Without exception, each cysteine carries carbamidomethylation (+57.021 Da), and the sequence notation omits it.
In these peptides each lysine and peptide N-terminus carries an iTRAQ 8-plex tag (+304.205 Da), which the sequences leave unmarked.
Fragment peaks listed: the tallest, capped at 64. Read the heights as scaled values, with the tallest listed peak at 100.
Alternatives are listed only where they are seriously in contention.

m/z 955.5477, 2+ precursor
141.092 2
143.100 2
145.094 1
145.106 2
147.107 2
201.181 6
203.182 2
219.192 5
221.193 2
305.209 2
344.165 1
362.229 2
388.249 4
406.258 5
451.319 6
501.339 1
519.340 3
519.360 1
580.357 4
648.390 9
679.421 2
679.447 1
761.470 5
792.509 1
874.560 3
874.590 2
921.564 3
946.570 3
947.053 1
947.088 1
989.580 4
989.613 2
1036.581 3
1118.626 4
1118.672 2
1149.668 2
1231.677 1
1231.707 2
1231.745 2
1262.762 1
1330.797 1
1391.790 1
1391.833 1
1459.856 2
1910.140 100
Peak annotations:
- 451.319: y1
- 580.357: y2
- 679.421: y3
- 792.509: y4
- 921.564: y5
- 1036.581: y6
- 1149.668: y7
- 1262.762: y8
- 1391.790: y9
- 406.258: b1
- 519.340: b2
- 648.390: b3
- 761.470: b4
- 874.560: b5
- 989.580: b6
- 1118.626: b7
- 1231.707: b8
- 1330.797: b9
- 501.339: b2-18
- 946.570: p-18^2
- 947.053: p-17^2
- 1910.140: p
Proposed sequence: TIEILDELVEK, confident, 99%
PTMs: only the fixed ones
Molecular formula: C72[13C]14H148N18[15N]2O27
Mass error: -22.2 ppm
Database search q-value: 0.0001
Organism: Arachis hypogaea
Neutral mass: 1909.081 Da
Residues the ladder does not order: none

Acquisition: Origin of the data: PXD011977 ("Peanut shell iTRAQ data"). Species sampled: Arachis hypogaea. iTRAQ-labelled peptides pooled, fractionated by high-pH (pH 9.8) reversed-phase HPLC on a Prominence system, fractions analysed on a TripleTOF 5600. The sample: run type: fraction series; material: shell; extract: high-pH reversed-phase peptide fraction; itraq channels: mixed treatment conditions. The peptides result from digestion with trypsin. Tandem mass spectra were obtained on TripleTOF 5600.